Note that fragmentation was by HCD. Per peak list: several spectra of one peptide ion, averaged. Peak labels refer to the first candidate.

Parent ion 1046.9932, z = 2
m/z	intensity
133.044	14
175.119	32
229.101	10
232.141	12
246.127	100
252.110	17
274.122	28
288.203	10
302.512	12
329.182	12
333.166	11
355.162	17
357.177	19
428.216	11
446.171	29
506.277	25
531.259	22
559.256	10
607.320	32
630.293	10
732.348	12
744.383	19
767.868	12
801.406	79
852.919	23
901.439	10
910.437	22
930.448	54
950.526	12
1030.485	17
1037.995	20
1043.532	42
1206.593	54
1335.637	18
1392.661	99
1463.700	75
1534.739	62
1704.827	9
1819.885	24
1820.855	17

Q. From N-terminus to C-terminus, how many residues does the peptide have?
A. It has 19 residues.

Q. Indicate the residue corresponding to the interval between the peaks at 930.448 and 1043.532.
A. They sit 113.084 apart, and that matches leucine or isoleucine (L/I) (residue mass 113.084).

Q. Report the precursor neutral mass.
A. M = (m/z − 1.00728) × 2 = 2091.972 Da.

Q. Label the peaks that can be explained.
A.
| m/z | ion |
|---|---|
| 246.127 | a2 |
| 1392.661 | y12 |
| 801.406 | y7 |
| 1463.700 | y13 |
| 1534.739 | y14 |
| 930.448 | y8 |
| 1206.593 | y10 |
| 1043.532 | y9 |
| 607.320 | y5 |
| 175.119 | y1 |
| 446.171 | b4 |
| 274.122 | b2 |
| 506.277 | y4 |
| 852.919 | y16++ |
| 531.259 | a5 |
| 910.437 | y17++ |
| 1037.995 | prec-H2O++ |
| 744.383 | y6 |
| 357.177 | int. N(deam)GLA |
| 1335.637 | y11 |
| 133.044 | a1 |
| 767.868 | y14++ |
| 732.348 | y13++ |
| 288.203 | y2 |
| 630.293 | b6 |
| 559.256 | b5 |
| 901.439 | y17-H2O++ |
| 1704.827 | y16 |

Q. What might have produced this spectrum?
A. C(cam)LN(deam)GLAAGEYLEGHTSMIR
Posterior probability: 99%

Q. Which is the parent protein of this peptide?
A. Gamma-aminobutyraldehyde dehydrogenase (patD, P77674), residues 117 to 135.